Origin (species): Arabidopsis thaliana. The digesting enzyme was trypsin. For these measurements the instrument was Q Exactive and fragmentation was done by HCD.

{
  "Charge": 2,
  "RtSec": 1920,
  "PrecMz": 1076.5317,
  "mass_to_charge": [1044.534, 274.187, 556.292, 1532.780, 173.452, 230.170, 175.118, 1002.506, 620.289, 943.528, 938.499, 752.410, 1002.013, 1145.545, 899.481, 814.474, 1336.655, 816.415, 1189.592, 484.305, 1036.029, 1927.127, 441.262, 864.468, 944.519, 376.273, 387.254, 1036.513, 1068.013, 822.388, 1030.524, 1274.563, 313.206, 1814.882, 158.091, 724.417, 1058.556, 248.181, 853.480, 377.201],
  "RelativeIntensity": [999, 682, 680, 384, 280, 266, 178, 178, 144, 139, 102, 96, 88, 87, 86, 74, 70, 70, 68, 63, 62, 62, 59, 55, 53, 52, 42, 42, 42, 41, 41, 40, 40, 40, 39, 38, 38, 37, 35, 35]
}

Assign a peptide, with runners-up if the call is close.
[TMT6plex]-M[Oxidation]QDPVFMDEAQLIDVR (0.99)

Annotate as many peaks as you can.
158.091: y1-NH3; 175.118: y1; 230.170: intact tag; 274.187: y2; 377.201: b1; 441.262: b2-CH4SO; 556.292: b3-CH4SO; 620.289: b3; 752.410: b5-CH4SO; 814.474: y7; 816.415: b5; 899.481: b6-CH4SO; 943.528: y8; 1030.524: b7-CH4SO; 1044.534: parent-CH4SO 2+; 1058.556: y9; 1068.013: parent-NH3 2+; 1145.545: b8-CH4SO; 1189.592: y10; 1336.655: y11; 1532.780: y13; 1814.882: b14-CH4SO

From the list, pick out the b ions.
b1, b3 and b5.

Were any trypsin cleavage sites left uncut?
The peptide contains none.

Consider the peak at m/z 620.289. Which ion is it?
Ion: b3. m/z: 620.289. Corresponds to the first 3 residues (MQD), charge 1+.

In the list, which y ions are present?
y1, y2, y7, y8, y9, y10, y11 and y13.